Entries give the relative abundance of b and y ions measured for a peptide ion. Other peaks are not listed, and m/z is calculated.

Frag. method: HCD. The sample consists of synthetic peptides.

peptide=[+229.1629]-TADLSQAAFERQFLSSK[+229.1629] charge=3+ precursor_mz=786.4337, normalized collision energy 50
331.218 230 b1
332.216 20 y4^2
376.276 160 y1
402.255 130 b2
463.308 110 y2
517.282 999 b3
550.340 160 y3
630.366 280 b4
663.424 60 y4
717.398 200 b5
810.492 40 y5
845.457 180 b6
904.481 20 b14^2
916.494 110 b7
938.551 30 y6
987.531 60 b8
1134.599 10 b9

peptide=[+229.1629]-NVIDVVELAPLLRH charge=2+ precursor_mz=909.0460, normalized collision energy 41
156.077 270 y1
312.178 50 y2
344.213 999 b1
425.262 30 y3
443.282 519 b2
556.366 190 b3
635.399 110 y5
671.393 849 b4
706.436 70 y6
770.461 340 b5
819.520 120 y7
831.511 40 b13^2
869.529 190 b6
948.562 60 y8
998.572 310 b7
1047.631 70 y9
1111.656 100 b8
1146.699 190 y10
1182.693 70 b9
1261.726 100 y11
1374.810 80 y12
1473.879 30 y13

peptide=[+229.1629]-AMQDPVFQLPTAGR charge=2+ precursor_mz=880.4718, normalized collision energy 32
175.119 100 y1
232.140 20 y2
301.207 190 b1
303.178 20 y3
432.248 130 b2
501.278 160 y5
560.306 100 b3
614.362 60 y6
675.333 959 b4
742.421 40 y7
772.386 10 b5
871.455 300 b6
889.489 60 y8
988.557 20 y9
1018.523 70 b7
1085.610 999 y10
1146.582 100 b8
1200.637 80 y11
1259.666 120 b9
1328.696 60 y12
1459.736 90 y13
1585.825 30 b13

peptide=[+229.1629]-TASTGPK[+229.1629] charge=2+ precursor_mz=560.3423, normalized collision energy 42
331.218 769 b1
376.276 589 y1
402.255 559 b2
473.328 999 y2
489.287 500 b3
530.350 969 y3
590.335 320 b4
631.398 310 y4
647.356 460 b5
718.430 400 y5
789.467 529 y6

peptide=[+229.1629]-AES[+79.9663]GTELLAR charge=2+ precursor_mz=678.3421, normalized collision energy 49
175.119 999 y1
246.156 160 y2
301.207 370 b1
359.240 80 y3
430.250 250 b2
472.324 200 y4
601.367 20 y5

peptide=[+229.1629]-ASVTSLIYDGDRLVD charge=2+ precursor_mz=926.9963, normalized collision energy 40
301.207 420 b1
388.239 559 b2
487.308 240 b3
502.298 430 y4
588.355 220 b4
674.347 999 y6
675.387 509 b5
754.401 160 b12^2
788.472 400 b6
810.943 50 b13^2
860.478 30 b14^2
901.556 270 b7
952.437 70 y8
1064.619 60 b8
1065.521 40 y9
1178.605 40 y10
1179.646 120 b9
1265.637 30 y11
1351.694 40 b11
1366.685 60 y12

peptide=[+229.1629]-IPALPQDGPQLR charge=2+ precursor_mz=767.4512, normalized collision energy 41
175.119 160 y1
288.203 30 y2
343.254 370 b1
440.307 30 b2
455.741 20 y8^2
511.344 130 b3
513.314 40 y4
570.336 999 y5
624.428 110 b4
685.363 40 y6
813.421 20 y7
910.474 140 y8
964.567 10 b7
1021.588 10 b8
1023.558 20 y9
1094.595 20 y10
1191.648 240 y11

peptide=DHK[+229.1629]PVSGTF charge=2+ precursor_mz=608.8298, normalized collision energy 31
166.086 90 y1
253.093 350 b2
267.134 60 y2
354.206 20 b4^2
403.740 190 b5^2
411.187 20 y4
447.256 70 b6^2
475.766 110 b7^2
510.256 20 y5
526.290 130 b8^2
551.316 70 y8^2
607.309 490 y6
610.351 999 b3
806.472 60 b5
950.526 30 b7
964.567 220 y7